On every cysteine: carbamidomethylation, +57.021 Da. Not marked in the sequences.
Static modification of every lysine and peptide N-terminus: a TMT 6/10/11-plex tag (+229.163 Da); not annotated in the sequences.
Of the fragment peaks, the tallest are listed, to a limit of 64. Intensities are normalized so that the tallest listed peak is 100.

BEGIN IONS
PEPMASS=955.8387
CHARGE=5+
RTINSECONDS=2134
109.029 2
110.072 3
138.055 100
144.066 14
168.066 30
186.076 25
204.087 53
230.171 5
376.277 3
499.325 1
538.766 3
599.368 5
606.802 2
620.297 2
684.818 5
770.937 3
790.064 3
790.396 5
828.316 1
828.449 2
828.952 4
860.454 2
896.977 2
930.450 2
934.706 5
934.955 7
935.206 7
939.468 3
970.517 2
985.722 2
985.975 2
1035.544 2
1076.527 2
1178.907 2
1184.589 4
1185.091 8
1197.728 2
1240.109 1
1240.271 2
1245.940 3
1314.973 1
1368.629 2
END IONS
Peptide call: none found
Measured neutral mass: 4774.157 Da

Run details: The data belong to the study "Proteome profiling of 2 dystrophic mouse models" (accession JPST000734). The biological source of the sample is Mus musculus. The sample: strain: C57BL/6 background; material: tibialis anterior muscle; health: mixed: healthy and Duchenne muscular dystrophy models; time: 16 weeks of age; multiplexed genotypes: wild type, mdx, mdx52 (3 mice each); fraction: IEF fraction 52. The proteins underwent trypsin digestion. Instrument = Q Exactive; fragmentation = HCD.